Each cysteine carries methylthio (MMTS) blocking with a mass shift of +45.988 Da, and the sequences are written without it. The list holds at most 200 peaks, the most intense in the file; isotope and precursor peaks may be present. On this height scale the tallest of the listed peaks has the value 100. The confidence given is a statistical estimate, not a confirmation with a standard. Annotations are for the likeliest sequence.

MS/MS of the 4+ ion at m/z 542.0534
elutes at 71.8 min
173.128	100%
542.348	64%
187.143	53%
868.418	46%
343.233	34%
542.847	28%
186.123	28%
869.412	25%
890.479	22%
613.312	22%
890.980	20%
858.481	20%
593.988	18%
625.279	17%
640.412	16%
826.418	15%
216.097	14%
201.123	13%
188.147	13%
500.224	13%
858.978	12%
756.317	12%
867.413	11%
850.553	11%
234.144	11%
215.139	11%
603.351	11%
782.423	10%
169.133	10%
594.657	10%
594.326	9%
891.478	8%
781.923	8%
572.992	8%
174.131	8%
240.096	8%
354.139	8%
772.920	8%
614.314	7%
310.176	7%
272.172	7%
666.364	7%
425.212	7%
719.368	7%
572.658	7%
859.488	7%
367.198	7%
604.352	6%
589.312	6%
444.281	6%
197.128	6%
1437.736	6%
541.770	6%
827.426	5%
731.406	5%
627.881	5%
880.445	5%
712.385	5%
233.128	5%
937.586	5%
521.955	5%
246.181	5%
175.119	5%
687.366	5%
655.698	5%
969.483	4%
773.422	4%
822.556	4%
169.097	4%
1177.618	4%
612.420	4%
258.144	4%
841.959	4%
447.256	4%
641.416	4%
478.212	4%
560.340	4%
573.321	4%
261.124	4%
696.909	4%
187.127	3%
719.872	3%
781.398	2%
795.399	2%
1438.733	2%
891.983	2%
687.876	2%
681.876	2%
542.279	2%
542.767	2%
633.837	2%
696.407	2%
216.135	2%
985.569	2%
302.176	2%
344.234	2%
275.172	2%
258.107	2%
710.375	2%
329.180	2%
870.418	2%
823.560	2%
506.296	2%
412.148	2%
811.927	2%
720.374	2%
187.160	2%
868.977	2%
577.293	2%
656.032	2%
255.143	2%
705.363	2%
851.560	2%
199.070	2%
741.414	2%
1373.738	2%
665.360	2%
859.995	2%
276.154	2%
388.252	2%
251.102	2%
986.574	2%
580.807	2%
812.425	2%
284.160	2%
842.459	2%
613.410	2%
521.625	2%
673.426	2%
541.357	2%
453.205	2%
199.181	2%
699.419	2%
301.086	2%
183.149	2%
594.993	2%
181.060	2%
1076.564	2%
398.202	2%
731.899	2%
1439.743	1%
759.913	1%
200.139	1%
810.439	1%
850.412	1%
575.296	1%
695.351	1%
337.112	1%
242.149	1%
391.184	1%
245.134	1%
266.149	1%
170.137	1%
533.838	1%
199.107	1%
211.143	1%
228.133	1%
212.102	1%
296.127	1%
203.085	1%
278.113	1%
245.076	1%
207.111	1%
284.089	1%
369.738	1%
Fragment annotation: 173.128 (a2) | 174.131 (a2 iso1) | 201.123 (b2) | 242.149 (b5++) | 246.181 (y2) | 258.144 (b3) | 302.176 (y5++) | 343.233 (y3) | 344.234 (y3 iso1) | 506.296 (y4) | 521.625 (b15+++) | 593.988 (y16+++) | 594.326 (y16+++ iso1) | 594.657 (y16+++ iso2) | 594.993 (y16+++ iso3) | 603.351 (y5) | 604.352 (y5 iso1) | 627.881 (y11++) | 655.698 (y18+++) | 656.032 (y18+++ iso1) | 687.366 (y6-NH3) | 696.407 (y12++) | 696.909 (y12++ iso1) | 731.406 (b14++) | 772.920 (b15-H2O++) | 773.422 (b15-H2O++ iso1) | 781.923 (b15++) | 782.423 (b15++ iso1) | 841.959 (y15++) | 842.459 (y15++ iso1) | 858.481 (y16-CH4SO++) | 858.978 (y16-CH4SO++ iso1) | 890.479 (y16++) | 890.980 (y16++ iso1) | 891.478 (y16++ iso2) | 891.983 (y16++ iso3) | 985.569 (y9) | 986.574 (y9 iso1) | 1373.738 (b13-NH3)
Assignment: SLGKPGSM(ox)HLRPIATPYPVK (very high)
Chemical formula: C98H161N27O26S; Calculated mass: 2164.1827 Da; Precursor mass error: +0.8 ppm; Explained intensity: 34%; Bond coverage: 12 of 19; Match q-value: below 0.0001; Protein match: Acetyl-CoA carboxylase (ACC1, Q00955); Taxon: Saccharomyces cerevisiae; Measured neutral mass: 2164.184 Da

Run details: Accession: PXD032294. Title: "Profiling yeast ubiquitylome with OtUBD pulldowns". This sample is of Saccharomyces cerevisiae origin. Conditions of this sample: material: whole cell lysate, affinity pulldown eluate; medium: YPD; time: mid-exponential phase. Digestion enzyme: trypsin. MS instrument: Q Exactive.